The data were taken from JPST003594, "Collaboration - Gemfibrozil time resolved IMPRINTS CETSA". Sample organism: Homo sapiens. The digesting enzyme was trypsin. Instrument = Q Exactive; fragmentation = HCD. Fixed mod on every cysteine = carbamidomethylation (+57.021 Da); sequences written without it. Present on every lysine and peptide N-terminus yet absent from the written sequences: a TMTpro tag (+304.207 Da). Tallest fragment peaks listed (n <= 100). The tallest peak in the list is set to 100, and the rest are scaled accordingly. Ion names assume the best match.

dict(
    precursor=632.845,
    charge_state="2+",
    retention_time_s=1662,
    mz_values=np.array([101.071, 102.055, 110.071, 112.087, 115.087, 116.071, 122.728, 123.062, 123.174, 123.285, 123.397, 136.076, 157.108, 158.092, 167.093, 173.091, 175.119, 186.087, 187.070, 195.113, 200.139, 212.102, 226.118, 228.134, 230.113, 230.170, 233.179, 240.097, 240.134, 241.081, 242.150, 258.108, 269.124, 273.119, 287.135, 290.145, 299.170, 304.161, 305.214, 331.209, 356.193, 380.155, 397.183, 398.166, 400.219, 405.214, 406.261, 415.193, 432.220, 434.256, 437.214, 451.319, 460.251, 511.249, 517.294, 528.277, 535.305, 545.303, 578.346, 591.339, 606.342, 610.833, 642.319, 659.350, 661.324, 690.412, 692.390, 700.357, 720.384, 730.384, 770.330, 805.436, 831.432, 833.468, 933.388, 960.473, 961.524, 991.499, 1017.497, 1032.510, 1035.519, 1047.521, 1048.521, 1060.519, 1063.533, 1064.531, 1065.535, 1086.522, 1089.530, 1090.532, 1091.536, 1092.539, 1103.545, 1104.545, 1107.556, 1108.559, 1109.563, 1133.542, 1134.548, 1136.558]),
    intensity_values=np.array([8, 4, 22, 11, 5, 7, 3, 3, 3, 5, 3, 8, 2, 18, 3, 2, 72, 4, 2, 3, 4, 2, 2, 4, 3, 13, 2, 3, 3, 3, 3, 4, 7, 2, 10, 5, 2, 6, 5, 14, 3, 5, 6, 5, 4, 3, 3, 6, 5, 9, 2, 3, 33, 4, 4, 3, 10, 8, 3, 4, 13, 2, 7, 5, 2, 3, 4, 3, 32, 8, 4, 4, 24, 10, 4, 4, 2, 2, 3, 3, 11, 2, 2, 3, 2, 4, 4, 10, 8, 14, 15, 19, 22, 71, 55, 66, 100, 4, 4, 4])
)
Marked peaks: 175.119 = y1 +R, 304.161 = y2 +E, 432.220 = y3 +Q, 545.303 = y4 +L, 659.350 = y5 +N, 730.384 = y6 +A, 831.432 = y7 +T, 434.256 = b1 +E, 535.305 = b2 +T, 606.342 = b3 +A, 720.384 = b4 +N, 833.468 = b5 +L, 961.524 = b6 +Q, 157.108 = y1-H2O, 158.092 = y1-NH3, 287.135 = y2-NH3, 415.193 = y3-NH3, 528.277 = y4-NH3, 642.319 = y5-NH3, 517.294 = b2-H2O, 406.261 = a1, 578.346 = a3, 692.390 = a4, 299.170 = int ANL, 356.193 = int NLQ, 400.219 = int TANL, 101.071 = imm(Q), 102.055 = imm(E), 112.087 = imm(R-NH3), 305.214 = tag ion
Sequence: ETANLQER [99%]
PTMs: only the fixed ones
Bond coverage: 7 of 7
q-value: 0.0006
Source protein: Biorientation of chromosomes in cell division protein 1-like 1 (BOD1L1, Q8NFC6)
Protein's organism: Homo sapiens
Measured neutral mass: 1263.675 Da
Residues whose order the peaks leave open: none